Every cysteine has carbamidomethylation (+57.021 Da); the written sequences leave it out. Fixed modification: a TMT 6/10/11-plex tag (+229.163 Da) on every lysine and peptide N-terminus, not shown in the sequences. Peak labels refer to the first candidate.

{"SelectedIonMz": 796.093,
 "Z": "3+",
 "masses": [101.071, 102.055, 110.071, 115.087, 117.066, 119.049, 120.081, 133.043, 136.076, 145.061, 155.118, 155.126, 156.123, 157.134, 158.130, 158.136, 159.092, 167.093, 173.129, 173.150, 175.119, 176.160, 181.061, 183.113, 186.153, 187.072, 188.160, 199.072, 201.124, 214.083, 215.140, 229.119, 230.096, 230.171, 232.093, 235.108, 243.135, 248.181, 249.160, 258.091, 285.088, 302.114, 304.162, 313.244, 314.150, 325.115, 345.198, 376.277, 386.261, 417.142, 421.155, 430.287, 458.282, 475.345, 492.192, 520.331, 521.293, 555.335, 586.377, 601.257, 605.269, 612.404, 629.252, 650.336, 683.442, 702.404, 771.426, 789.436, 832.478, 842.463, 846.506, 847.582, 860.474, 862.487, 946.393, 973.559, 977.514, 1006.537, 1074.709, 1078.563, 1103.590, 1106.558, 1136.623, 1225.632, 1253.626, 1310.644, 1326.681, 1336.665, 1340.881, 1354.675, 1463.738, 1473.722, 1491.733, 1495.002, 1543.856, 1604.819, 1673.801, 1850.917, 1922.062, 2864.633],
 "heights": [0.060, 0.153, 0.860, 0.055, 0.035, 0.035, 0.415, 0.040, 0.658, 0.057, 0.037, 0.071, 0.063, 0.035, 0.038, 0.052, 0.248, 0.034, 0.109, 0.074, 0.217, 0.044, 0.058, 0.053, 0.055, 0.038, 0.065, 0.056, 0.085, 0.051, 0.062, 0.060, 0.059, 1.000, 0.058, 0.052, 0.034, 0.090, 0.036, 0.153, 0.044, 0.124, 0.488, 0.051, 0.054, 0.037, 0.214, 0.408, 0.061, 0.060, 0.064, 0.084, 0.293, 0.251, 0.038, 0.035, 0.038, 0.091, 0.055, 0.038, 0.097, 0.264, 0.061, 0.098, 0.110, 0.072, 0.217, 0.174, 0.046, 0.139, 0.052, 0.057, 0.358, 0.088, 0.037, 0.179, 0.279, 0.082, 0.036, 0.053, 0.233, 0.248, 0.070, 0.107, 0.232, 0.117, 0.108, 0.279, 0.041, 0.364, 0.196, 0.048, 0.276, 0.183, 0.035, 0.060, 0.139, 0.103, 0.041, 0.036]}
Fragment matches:
| m/z | ion |
|---|---|
| 376.277 | y1 |
| 475.345 | y2 |
| 612.404 | y3 |
| 683.442 | y4 |
| 846.506 | y5 |
| 1006.537 | y6 |
| 1103.590 | y7 |
| 345.198 | b1 |
| 458.282 | b2 |
| 555.335 | b3 |
| 702.404 | b4 |
| 789.436 | b5 |
| 860.474 | b6 |
| 973.559 | b7 |
| 1136.623 | b8 |
| 771.426 | b5-H2O |
| 842.463 | b6-H2O |
| 430.287 | a2 |
| 832.478 | a6 |
| 421.155 | int(PCY) |
| 492.192 | int(PCYA) |
| 629.252 | int(PCYAH) |
| 110.071 | imm. H |
| 120.081 | imm. F |
| 133.043 | imm. C(cam) |
| 136.076 | imm. Y |
| 230.171 | intact tag |
Interpretation: DIPFSAIYFPCYAHVK
Reliability: 0.99
Modifications: only the fixed ones
Elemental formula: C109[13C]8H170N22[15N]2O27S
Explained intensity: 48%
Source protein: Electrogenic aspartate/glutamate antiporter SLC25A13, mitochondrial (SLC25A13, Q9UJS0)
Observed mass: 2385.257 Da
Order not fixed by the main ion series: none

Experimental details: Organism of origin: Homo sapiens. Experimental condition: strain: iPSC line with NKX2-1 GFP and SFTPC tdTomato reporters; material: iPSC-derived alveolar epithelial type 2 cells; genotype: doxycycline-inducible KRAS G12D in AAVS1; extract: whole proteome; tmt mix: doxycycline vs vehicle. Digestion of the proteins employed trypsin. For these measurements the instrument was Q Exactive HF-X. Note that fragments of known charge are reported as if singly charged.